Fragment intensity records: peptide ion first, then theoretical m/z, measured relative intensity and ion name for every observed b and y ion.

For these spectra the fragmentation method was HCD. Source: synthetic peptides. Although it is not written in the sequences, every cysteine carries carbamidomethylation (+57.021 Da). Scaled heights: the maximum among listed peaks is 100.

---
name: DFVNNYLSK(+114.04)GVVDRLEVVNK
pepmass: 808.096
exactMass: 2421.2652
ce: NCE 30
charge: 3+
peakList:
  147.11: 9.0  # y(1)
  261.16: 34.0  # y(2)
  263.10: 100.0  # b(2)
  360.22: 17.0  # y(3)
  362.17: 19.0  # b(3)
  429.26: 3.0  # y(7)^2
  459.29: 10.0  # y(4)
  476.21: 5.0  # b(4)
  486.78: 3.0  # y(8)^2
  536.31: 5.0  # y(9)^2
  585.85: 2.0  # y(10)^2
  588.34: 3.0  # y(5)
  590.26: 6.0  # b(5)
  614.36: 16.0  # y(11)^2
  676.34: 2.0  # b(11)^2
  735.43: 9.0  # y(12)^2
  753.32: 7.0  # b(6)
  778.94: 36.0  # y(13)^2
  835.48: 49.0  # y(14)^2
  857.52: 7.0  # y(7)
  917.02: 34.0  # y(15)^2
  972.55: 5.0  # y(8)
  974.04: 32.0  # y(16)^2
  1031.06: 56.0  # y(17)^2
  1071.62: 8.0  # y(9)
  1080.59: 16.0  # y(18)^2
  1170.68: 3.0  # y(10)
  1227.71: 9.0  # y(11)
  1556.88: 2.0  # y(13)

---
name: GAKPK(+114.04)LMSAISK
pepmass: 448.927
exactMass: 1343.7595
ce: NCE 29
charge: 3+
peakList:
  129.07: 17.0  # b(2)
  147.11: 23.0  # y(1)
  234.14: 68.0  # y(2)
  257.16: 7.0  # b(3)
  298.68: 5.0  # b(5)^2
  318.67: 3.0  # y(6)^2
  347.23: 19.0  # y(3)
  355.22: 4.0  # b(6)^2
  418.27: 25.0  # y(4)
  420.74: 4.0  # b(7)^2
  496.28: 3.0  # y(8)^2
  499.78: 3.0  # b(9)^2
  505.30: 100.0  # y(5)
  544.81: 48.0  # y(9)^2
  596.35: 15.0  # b(5)
  599.83: 5.0  # b(11)^2
  608.86: 46.0  # y(10)^2
  636.34: 66.0  # y(6)
  644.38: 7.0  # y(11)^2
  709.44: 21.0  # b(6)
  749.42: 30.0  # y(7)
  840.48: 3.0  # b(7)

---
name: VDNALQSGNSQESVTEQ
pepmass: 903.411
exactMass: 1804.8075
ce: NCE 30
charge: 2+
peakList:
  147.08: 100.0  # y(1)
  215.10: 4.0  # b(2)
  276.12: 17.0  # y(2)
  329.15: 17.0  # b(3)
  377.17: 38.0  # y(3)
  400.18: 32.0  # b(4)
  476.24: 5.0  # y(4)
  513.27: 21.0  # b(5)
  563.27: 6.0  # y(5)
  641.33: 18.0  # b(6)
  692.31: 3.0  # y(6)
  728.36: 5.0  # b(7)
  820.37: 2.0  # y(7)
  907.40: 2.0  # y(8)
  986.45: 5.0  # b(10)
  1078.46: 2.0  # y(10)
  1114.51: 4.0  # b(11)
  1165.50: 3.0  # y(11)
  1243.55: 5.0  # b(12)
  1330.59: 3.0  # b(13)
  1429.66: 1.0  # b(14)

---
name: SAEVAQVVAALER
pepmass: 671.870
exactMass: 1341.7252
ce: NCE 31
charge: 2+
peakList:
  159.08: 37.0  # b(2)
  175.12: 9.0  # y(1)
  288.12: 83.0  # b(3)
  304.16: 6.0  # y(2)
  387.19: 24.0  # b(4)
  417.25: 10.0  # y(3)
  443.26: 1.0  # y(8)^2
  458.22: 16.0  # b(5)
  488.28: 18.0  # y(4)
  559.32: 33.0  # y(5)
  586.28: 9.0  # b(6)
  658.39: 77.0  # y(6)
  685.35: 10.0  # b(7)
  757.46: 58.0  # y(7)
  784.42: 3.0  # b(8)
  885.52: 71.0  # y(8)
  956.55: 100.0  # y(9)
  1055.62: 26.0  # y(10)
  1184.66: 5.0  # y(11)

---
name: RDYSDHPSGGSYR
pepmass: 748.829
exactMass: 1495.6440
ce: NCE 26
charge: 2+
peakList:
  175.12: 5.0  # y(1)
  272.14: 8.0  # b(2)
  539.26: 2.0  # y(5)
  637.26: 100.0  # b(5)
  670.78: 2.0  # y(12)^2
  723.34: 6.0  # y(7)
  774.32: 7.0  # b(6)
  860.40: 88.0  # y(8)
  1225.52: 4.0  # y(11)
  1322.54: 2.0  # b(12)
  1340.55: 3.0  # y(12)

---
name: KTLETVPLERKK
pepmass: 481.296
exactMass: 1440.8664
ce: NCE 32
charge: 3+
peakList:
  147.11: 3.0  # y(1)
  230.15: 2.0  # b(2)
  343.23: 1.0  # b(3)
  385.75: 45.0  # y(6)^2
  431.31: 5.0  # y(3)
  435.28: 2.0  # y(7)^2
  472.28: 6.0  # b(4)
  485.81: 2.0  # y(8)^2
  550.33: 3.0  # y(9)^2
  560.35: 15.0  # y(4)
  573.32: 20.0  # b(5)
  606.87: 4.0  # y(10)^2
  648.39: 3.0  # b(11)^2
  657.39: 9.0  # y(11)^2
  672.39: 9.0  # b(6)
  673.44: 21.0  # y(5)
  770.49: 100.0  # y(6)
  869.56: 4.0  # y(7)
  970.60: 5.0  # y(8)
  1099.65: 3.0  # y(9)

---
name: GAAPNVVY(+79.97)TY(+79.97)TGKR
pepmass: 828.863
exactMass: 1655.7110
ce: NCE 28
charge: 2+
peakList:
  129.07: 1.0  # b(2)
  175.12: 7.0  # y(1)
  200.10: 2.0  # b(3)
  297.16: 1.0  # b(4)
  360.24: 2.0  # y(3)
  411.20: 2.0  # b(5)
  461.28: 2.0  # y(4)
  510.27: 8.0  # b(6)
  609.34: 6.0  # b(7)
  623.77: 3.0  # y(9)^2
  704.31: 3.0  # y(5)
  729.31: 100.0  # y(11)^2
  764.83: 17.0  # y(12)^2
  805.36: 13.0  # y(6)
  1048.39: 33.0  # y(7)
  1147.46: 37.0  # y(8)
  1246.53: 12.0  # y(9)
  1360.57: 5.0  # y(10)
  1457.62: 5.0  # y(11)

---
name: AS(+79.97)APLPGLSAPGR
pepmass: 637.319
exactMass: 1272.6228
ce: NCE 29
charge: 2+
peakList:
  329.19: 5.0  # y(3)
  377.71: 27.0  # y(8)^2
  400.23: 3.0  # y(4)
  434.26: 1.0  # y(9)^2
  482.78: 9.0  # y(10)^2
  487.26: 8.0  # y(5)
  518.30: 1.0  # y(11)^2
  600.35: 2.0  # y(6)
  657.37: 6.0  # y(7)
  754.42: 100.0  # y(8)
  867.50: 5.0  # y(9)
  964.56: 11.0  # y(10)

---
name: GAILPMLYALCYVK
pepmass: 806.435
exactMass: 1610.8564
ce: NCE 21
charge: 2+
peakList:
  147.11: 2.0  # y(1)
  242.15: 46.0  # b(3)
  246.18: 2.0  # y(2)
  355.23: 24.0  # b(4)
  409.24: 5.0  # y(3)
  569.28: 3.0  # y(4)
  629.32: 52.0  # y(10)^2
  682.36: 4.0  # y(5)
  685.86: 22.0  # y(11)^2
  696.41: 5.0  # b(7)
  753.40: 6.0  # y(6)
  916.46: 11.0  # y(7)
  930.51: 3.0  # b(9)
  1029.54: 4.0  # y(8)
  1160.58: 3.0  # y(9)
  1203.63: 3.0  # b(11)
  1257.64: 100.0  # y(10)
  1370.72: 6.0  # y(11)

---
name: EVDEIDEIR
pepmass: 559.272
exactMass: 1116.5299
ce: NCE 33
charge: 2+
peakList:
  175.12: 27.0  # y(1)
  229.12: 11.0  # b(2)
  288.20: 24.0  # y(2)
  344.15: 4.0  # b(3)
  417.25: 34.0  # y(3)
  473.19: 4.0  # b(4)
  532.27: 100.0  # y(4)
  645.36: 69.0  # y(5)
  774.40: 32.0  # y(6)
  889.43: 99.0  # y(7)
  988.49: 3.0  # y(8)

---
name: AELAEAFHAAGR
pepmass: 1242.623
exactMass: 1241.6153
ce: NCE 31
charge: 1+
peakList:
  314.17: 15.0  # b(3)
  374.21: 16.0  # y(4)
  585.29: 24.0  # b(6)
  658.34: 13.0  # y(6)
  729.38: 100.0  # y(7)
  732.36: 29.0  # b(7)
  869.42: 61.0  # b(8)
  940.45: 68.0  # b(9)
  1011.49: 38.0  # b(10)
  1042.54: 63.0  # y(10)
  1068.51: 22.0  # b(11)

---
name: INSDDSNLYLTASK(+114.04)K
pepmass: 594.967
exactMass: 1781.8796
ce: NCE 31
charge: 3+
peakList:
  147.11: 15.0  # y(1)
  228.13: 17.0  # b(2)
  315.17: 6.0  # b(3)
  324.69: 3.0  # y(5)^2
  389.25: 16.0  # y(2)
  430.19: 7.0  # b(4)
  476.28: 37.0  # y(3)
  545.22: 6.0  # b(5)
  547.32: 43.0  # y(4)
  632.25: 8.0  # b(6)
  648.37: 100.0  # y(5)
  746.30: 25.0  # b(7)
  761.45: 70.0  # y(6)
  859.38: 33.0  # b(8)
  924.51: 32.0  # y(7)
  1022.44: 6.0  # b(9)
  1037.60: 5.0  # y(8)